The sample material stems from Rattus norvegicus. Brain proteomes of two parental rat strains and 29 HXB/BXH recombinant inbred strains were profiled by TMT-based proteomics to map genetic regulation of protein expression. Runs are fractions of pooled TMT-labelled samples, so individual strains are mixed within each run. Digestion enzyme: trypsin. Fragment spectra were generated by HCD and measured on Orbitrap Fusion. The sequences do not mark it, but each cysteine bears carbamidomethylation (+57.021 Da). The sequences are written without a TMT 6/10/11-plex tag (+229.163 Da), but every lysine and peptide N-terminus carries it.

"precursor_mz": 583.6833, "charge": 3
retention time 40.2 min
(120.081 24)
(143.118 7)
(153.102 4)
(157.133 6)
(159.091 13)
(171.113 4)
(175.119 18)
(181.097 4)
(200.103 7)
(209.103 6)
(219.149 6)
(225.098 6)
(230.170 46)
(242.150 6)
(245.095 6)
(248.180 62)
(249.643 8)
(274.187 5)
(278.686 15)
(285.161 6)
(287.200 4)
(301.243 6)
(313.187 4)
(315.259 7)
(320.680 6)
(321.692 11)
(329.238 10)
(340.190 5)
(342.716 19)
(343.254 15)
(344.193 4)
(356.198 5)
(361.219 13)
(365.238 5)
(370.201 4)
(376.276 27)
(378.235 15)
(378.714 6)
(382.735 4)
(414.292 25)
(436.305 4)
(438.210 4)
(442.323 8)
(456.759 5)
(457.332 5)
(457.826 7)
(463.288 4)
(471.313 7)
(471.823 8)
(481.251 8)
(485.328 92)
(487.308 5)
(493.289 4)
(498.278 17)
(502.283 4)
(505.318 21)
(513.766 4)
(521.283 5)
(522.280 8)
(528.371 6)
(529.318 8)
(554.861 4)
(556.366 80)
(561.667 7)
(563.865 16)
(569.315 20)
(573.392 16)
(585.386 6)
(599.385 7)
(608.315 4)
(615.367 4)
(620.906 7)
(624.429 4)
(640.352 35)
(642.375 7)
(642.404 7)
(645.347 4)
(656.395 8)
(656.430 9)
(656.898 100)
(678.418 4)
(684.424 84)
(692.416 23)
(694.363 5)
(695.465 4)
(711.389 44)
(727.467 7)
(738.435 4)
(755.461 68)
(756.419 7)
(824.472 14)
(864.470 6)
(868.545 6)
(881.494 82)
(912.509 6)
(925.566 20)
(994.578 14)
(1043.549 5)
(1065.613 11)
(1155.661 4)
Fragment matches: y(1) +R at 175.119, y(2) +V at 274.187, y(3) +S at 361.219, y(4) +H at 498.278, y(4)^2+ at 249.643, y(5) +A at 569.315, y(5)^2+ at 285.161, y(6) +A at 640.352, y(6)^2+ at 320.680, y(7) +A at 711.389, y(7)^2+ at 356.198, y(8) +L at 824.472, y(9) +G at 881.494, y(10) +I at 994.578, y(11) +A at 1065.613, b(1) +L at 343.254, b(2) +A at 414.292, b(3) +A at 485.328, b(4) +A at 556.366, b(5) +Q at 684.424, b(6) +A at 755.461, b(7) +I at 868.545, b(8) +G at 925.566, b(14)^2+ at 738.435, y(3)-NH3 at 344.193, y(4)-NH3 at 481.251, y(7)-NH3 at 694.363, y(9)-NH3 at 864.470, a(1) at 315.259, a(3) at 457.332, a(4) at 528.371, a(5) at 656.430, a(6) at 727.467, IG-CO internal at 143.118, IG internal at 171.113, AQ internal at 200.103, AH internal at 209.103, HS internal at 225.098, AIG internal at 242.150, QAI internal at 313.187, whole tag at 230.170
Suggested sequence: LAAAQAIGLAAAHSVR
Confidence: almost certain, 99%
Calculated monoisotopic mass: 1748.0260 Da
Precursor mass error: +1.2 ppm
Protein: Biogenesis of lysosome-related organelles complex 1 subunit 3 (Bloc1s3, D4A3V6)
Species: Rattus norvegicus
Precursor neutral mass: 1748.028 Da